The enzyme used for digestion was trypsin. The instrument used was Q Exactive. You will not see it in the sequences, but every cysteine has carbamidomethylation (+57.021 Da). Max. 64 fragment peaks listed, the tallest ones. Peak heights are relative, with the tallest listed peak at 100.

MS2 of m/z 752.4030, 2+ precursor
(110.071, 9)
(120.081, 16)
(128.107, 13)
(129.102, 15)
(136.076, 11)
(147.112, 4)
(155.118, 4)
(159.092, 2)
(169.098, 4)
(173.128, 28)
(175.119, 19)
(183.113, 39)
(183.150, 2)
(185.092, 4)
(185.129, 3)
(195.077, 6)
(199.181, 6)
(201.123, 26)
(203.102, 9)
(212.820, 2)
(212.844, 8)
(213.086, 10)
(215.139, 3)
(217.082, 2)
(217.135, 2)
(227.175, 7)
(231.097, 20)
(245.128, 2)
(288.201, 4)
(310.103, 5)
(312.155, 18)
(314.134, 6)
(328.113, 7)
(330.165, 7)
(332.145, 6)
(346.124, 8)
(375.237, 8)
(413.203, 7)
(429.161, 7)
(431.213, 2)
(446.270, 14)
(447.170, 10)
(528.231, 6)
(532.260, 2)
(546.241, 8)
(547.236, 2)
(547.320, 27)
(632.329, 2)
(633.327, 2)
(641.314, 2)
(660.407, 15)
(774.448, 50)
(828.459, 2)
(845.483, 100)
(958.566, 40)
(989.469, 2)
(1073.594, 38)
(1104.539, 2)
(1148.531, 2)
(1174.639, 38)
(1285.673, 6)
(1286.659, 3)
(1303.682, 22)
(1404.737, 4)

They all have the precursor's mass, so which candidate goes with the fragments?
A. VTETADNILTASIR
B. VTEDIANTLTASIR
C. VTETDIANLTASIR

Candidate C. b and y ion matches: 13 for A, 11 for B and 17 for C.

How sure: 99%
Annotation: 173.128 is a2; 175.119 is y1; 183.113 is b2-H2O; 185.129 is internal IA; 201.123 is b2; 203.102 is internal TE-CO; 213.086 is internal TE-H2O; 215.139 is internal LT; 217.082 is internal TD; 231.097 is internal TE; 288.201 is y2; 312.155 is b3-H2O; 314.134 is internal TET-H2O; 328.113 is internal ETD-H2O; 330.165 is b3; 332.145 is internal TET; 346.124 is internal ETD; 375.237 is y3; 413.203 is b4-H2O; 431.213 is b4; 446.270 is y4; 447.170 is internal TETD; 528.231 is b5-H2O; 546.241 is b5; 547.320 is y5; 641.314 is b6-H2O; 660.407 is y6; 774.448 is y7; 828.459 is y8-NH3; 845.483 is y8; 958.566 is y9; 1073.594 is y10; 1174.639 is y11; 1285.673 is y12-H2O; 1286.659 is y12-NH3; 1303.682 is y12; 1404.737 is y13